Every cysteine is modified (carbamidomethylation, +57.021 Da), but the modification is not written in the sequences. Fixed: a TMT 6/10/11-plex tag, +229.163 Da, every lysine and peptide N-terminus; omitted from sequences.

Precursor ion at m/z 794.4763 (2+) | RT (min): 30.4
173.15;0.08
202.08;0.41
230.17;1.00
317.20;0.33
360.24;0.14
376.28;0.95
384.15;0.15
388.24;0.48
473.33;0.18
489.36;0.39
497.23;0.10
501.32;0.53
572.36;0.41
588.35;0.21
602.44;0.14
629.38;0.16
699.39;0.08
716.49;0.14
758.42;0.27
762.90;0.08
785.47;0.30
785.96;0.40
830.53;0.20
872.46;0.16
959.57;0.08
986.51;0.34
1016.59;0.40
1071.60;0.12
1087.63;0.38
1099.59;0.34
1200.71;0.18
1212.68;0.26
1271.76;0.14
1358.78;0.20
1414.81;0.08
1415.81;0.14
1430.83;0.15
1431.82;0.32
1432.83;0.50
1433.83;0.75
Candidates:
- SALAGENNLLK	99%
PTMs: only the fixed ones
Elemental formula: C64[13C]8H124N16[15N]2O21
Calculated monoisotopic mass: 1586.9398 Da
Error: -1.1 ppm
Explained intensity: 72%
Neutral mass: 1586.938 Da
Termini: one end was not made by the enzyme
Order not shown by the fragments: none
Peak assignments: y1 = 376.28; y2 = 489.36; y3 = 602.44; y4 = 716.49; y5 = 830.53; y6 = 959.57; y7 = 1016.59; y8 = 1087.63; y9 = 1200.71; y10 = 1271.76; b1 = 317.20; b2 = 388.24; b3 = 501.32; b4 = 572.36; b5 = 629.38; b6 = 758.42; b7 = 872.46; b8 = 986.51; b9 = 1099.59; b10 = 1212.68; a2 = 360.24; a3 = 473.33; a9 = 1071.60; p-H2O^2 = 785.47; p-NH3^2 = 785.96; tag ion = 230.17

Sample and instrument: Sample origin: Chryseobacterium sp. P567. Sample details: strain: WX1; material: cells; time: 24 h; medium: doxycycline degradation medium. Digested with trypsin. The mass spectrometer used was Orbitrap Exploris 480, with HCD as the fragmentation method.